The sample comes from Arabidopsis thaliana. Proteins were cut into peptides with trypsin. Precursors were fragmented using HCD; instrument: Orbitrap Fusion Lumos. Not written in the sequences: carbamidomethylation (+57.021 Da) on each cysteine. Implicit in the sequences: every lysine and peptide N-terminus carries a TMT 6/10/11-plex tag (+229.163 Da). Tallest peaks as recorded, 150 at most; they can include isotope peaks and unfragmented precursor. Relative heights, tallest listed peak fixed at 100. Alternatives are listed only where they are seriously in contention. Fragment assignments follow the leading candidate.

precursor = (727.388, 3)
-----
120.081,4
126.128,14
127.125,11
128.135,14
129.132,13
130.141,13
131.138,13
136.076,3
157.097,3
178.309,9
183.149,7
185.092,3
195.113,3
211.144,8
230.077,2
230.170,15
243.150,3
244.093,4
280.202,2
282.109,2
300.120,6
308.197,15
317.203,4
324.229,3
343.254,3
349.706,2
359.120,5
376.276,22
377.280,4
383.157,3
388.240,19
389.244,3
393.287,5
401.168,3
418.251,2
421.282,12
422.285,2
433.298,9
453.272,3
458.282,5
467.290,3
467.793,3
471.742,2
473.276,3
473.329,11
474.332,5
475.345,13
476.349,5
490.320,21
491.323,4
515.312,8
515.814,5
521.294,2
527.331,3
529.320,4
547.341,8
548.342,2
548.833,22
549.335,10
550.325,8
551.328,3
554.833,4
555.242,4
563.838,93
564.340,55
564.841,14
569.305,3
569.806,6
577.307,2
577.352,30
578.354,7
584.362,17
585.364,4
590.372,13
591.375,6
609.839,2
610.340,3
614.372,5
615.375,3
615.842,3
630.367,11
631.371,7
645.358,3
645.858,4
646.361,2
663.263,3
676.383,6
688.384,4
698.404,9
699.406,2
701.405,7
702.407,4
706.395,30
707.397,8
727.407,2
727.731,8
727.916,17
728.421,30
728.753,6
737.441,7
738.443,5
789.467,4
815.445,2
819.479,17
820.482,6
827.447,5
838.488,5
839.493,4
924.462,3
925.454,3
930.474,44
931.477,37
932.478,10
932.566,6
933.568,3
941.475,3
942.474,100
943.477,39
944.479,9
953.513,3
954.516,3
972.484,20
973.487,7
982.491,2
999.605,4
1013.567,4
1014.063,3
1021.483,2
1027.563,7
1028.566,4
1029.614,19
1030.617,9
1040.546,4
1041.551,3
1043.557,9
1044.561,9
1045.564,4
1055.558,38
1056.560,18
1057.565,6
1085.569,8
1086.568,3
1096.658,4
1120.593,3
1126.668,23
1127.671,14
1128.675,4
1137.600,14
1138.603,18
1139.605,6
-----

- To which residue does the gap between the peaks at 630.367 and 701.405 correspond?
  The gap is 71.038, which matches alanine (A), residue mass 71.037.

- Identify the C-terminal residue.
  K = lysine.

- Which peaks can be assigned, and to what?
  376.28 -> y1 +K, 475.35 -> y2 +V, 590.37 -> y3 +D, 737.44 -> y4 +F, 838.49 -> y5 +T, 953.51 -> y6 +D, 1040.55 -> y7 +S, 1137.60 -> y8 +P, 569.31 -> y8++, 343.25 -> b1 +L, 458.28 -> b2 +D, 529.32 -> b3 +A, 630.37 -> b4 +T, 701.41 -> b5 +A, 815.45 -> b6 +N, 930.47 -> b7 +D, 1043.56 -> b8 +I, 120.08 -> Imm-F, 230.17 -> cleaved tag, 126.13 -> tag reporter, 127.13 -> tag reporter, 128.14 -> tag reporter, 129.13 -> tag reporter, 130.14 -> tag reporter, 131.14 -> tag reporter, 377.28 -> y1 13C, 476.35 -> y2 13C, 591.38 -> y3 13C, 631.37 -> b4 13C, 702.41 -> b5 13C, 738.44 -> y4 13C, 839.49 -> y5 13C, 931.48 -> b7 13C, 932.48 -> b7 13C2, 954.52 -> y6 13C, 1041.55 -> y7 13C, 1044.56 -> b8 13C, 1045.56 -> b8 13C2, 1138.60 -> y8 13C, 1139.61 -> y8 13C2

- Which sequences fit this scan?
  LDATANDIPSDTFDVK
P(correct): 99%
Likely also present: SAPVNEDIPPLLESGGK [z=3] - 388.24 -> b2, 433.30 -> y2, 490.32 -> y3, 577.35 -> y4, 584.36 -> b4, 698.40 -> b5, 706.40 -> y5, 819.48 -> y6, 827.45 -> b6, 932.57 -> y7, 942.47 -> b7, 1029.61 -> y8, 1055.56 -> b8, 1126.67 -> y9